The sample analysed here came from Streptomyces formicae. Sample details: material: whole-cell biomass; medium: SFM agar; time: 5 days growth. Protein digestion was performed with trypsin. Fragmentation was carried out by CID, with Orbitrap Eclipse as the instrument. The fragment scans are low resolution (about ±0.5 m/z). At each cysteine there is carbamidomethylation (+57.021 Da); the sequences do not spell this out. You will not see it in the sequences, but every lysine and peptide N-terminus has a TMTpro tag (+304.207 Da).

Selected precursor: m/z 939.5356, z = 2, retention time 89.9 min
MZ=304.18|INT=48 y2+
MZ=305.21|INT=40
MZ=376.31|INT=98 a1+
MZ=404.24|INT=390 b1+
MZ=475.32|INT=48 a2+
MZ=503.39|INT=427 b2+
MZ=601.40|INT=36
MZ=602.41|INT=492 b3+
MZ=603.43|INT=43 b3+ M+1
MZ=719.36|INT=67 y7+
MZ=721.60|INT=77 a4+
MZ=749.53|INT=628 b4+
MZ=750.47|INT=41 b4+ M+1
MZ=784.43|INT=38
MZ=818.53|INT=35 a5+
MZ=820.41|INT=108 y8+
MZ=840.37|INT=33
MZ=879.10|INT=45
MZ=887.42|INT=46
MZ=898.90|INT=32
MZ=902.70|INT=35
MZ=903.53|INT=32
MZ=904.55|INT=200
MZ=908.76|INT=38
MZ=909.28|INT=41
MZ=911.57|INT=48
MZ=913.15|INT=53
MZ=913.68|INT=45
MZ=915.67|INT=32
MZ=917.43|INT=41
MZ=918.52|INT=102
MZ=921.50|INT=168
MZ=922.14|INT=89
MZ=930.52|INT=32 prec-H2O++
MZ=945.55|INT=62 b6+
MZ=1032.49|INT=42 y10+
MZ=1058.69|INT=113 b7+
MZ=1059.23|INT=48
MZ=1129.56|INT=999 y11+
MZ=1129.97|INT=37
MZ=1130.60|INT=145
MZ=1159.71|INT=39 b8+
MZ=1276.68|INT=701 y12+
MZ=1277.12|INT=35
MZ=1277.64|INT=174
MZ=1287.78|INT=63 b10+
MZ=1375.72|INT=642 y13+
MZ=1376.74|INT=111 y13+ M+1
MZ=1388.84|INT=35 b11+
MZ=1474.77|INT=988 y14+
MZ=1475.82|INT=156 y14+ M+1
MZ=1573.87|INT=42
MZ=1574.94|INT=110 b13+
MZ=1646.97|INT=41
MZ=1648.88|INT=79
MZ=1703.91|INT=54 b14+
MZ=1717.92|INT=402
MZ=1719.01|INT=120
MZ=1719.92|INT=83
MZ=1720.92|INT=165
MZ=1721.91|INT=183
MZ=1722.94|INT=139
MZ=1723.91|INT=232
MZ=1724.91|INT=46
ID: VVVFPVITGATGEER
Confidence in the match: 99%
Calculated mass: 1877.0583 Da | Precursor error: -0.9 ppm | Explained intensity: 68% | Species: Streptomyces formicae | Measured neutral mass: 1877.057 Da | Order not shown by the fragments: G9-A10, G12-E13